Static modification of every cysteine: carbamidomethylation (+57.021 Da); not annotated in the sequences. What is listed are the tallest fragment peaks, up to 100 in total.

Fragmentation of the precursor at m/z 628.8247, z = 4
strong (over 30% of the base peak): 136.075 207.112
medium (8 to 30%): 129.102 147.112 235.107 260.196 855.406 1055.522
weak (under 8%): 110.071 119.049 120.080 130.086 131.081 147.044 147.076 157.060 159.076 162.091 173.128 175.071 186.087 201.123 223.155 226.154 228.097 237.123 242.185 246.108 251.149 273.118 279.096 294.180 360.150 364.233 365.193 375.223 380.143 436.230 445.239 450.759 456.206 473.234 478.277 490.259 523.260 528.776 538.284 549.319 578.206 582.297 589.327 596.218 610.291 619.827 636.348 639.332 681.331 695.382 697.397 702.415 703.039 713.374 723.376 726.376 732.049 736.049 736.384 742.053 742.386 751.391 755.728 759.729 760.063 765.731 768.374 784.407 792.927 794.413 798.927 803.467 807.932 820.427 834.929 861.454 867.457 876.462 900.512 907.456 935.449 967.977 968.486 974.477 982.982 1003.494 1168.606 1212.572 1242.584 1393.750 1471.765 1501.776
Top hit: YASSANLHLPK(+162.05)LSISETYDLK (confidence 0.50)
Measured neutral mass: 2511.270 Da
Ions assigned: H immonium 110.071; y1-H2O 129.102; y1-NH3 130.086; AS-CO internal 131.081; Y immonium 136.075; SS-CO internal 147.076; y1 147.112; SS-H2O internal 157.060; AS internal 159.076; LS-CO internal 173.128; SS internal 175.071; AN internal 186.087; LS internal 201.123; a2 207.112; LH-CO internal 223.155; ASS-H2O internal 228.097; b2 235.107; y2-H2O 242.185; ASS internal 246.108; LH internal 251.149; y2 260.196; SAN internal 273.118; YD internal 279.096; SSAN internal 360.150; LHL internal 364.233; NLH internal 365.193; y3 375.223; TYD internal 380.143; ANLH internal 436.230; NLHL internal 478.277; y4 538.284; y5 639.332; y19^3 760.063; y6 768.374; y7 855.406; y8 968.486; y9 1055.522; y10 1168.606

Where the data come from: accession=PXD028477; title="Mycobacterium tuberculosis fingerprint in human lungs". The study's record names Homo sapiens and Mycobacterium tuberculosis H37Rv. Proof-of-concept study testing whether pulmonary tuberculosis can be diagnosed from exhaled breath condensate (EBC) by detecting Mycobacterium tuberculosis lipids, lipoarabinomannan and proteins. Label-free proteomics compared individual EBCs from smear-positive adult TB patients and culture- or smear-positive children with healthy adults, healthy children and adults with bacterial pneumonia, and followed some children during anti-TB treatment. Sample details: material: exhaled breath condensate; extract: total protein, trypsin digest. Protein cleavage by trypsin. Acquisition was done on Q Exactive HF-X.